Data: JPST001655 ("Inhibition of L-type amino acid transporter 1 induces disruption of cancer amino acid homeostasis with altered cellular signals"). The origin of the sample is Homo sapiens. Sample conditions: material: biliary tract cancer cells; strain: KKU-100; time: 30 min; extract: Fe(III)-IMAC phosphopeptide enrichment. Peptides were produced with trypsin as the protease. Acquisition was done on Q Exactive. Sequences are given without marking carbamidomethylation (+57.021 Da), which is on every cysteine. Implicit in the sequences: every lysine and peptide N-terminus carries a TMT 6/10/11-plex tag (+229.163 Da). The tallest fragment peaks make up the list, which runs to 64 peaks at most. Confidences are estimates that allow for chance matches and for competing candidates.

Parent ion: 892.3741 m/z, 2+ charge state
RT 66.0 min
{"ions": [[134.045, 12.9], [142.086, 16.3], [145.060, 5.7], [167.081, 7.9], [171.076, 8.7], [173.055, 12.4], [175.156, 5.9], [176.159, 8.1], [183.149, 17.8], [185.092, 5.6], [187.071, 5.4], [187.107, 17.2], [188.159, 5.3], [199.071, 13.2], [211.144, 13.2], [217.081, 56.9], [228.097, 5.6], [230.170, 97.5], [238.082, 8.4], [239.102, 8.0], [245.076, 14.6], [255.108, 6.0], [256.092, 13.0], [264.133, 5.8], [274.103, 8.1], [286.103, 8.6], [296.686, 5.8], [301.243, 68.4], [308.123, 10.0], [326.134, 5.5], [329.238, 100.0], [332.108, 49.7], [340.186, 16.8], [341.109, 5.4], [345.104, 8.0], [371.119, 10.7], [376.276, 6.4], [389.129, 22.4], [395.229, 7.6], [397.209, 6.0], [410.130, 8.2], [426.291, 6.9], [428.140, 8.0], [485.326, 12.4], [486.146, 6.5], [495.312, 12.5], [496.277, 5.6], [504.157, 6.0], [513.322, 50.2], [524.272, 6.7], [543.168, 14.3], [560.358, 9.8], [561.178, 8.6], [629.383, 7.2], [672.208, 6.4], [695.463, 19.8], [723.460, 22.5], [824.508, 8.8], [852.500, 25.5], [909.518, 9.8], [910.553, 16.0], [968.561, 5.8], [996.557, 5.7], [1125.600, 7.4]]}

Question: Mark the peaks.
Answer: 134.05 -> y1 +D, 329.24 -> b1 +V, 426.29 -> b2 +P, 513.32 -> b3 +S, 723.46 -> b5 +PL, 852.50 -> b6 +E, 909.52 -> b7 +G, 996.56 -> b8 +S, 1125.60 -> b9 +E, 217.08 -> y2-H3PO4, 332.11 -> y3-H3PO4, 389.13 -> y4-H3PO4, 504.16 -> y5-H3PO4, 561.18 -> y6-H3PO4, 495.31 -> b3-H2O, 301.24 -> a1, 485.33 -> a3, 695.46 -> a5, 824.51 -> a6, 968.56 -> a8, 145.06 -> int. GS, 167.08 -> int. PS-H2O, 173.06 -> int. GD, 183.15 -> int. PL-CO, 185.09 -> int. PS, 187.07 -> int. EG, 211.14 -> int. PL, 256.09 -> int. EGS-H2O, 274.10 -> int. EGS, 340.19 -> int. PLE, 345.10 -> int. GDGD, 395.23 -> int. PSPL, 397.21 -> int. PLEG, 524.27 -> int. PSPLE, 230.17 -> whole tag

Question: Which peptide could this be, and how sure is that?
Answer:
#1 VPSPLEGSEGDGDT(ph)D (0.99)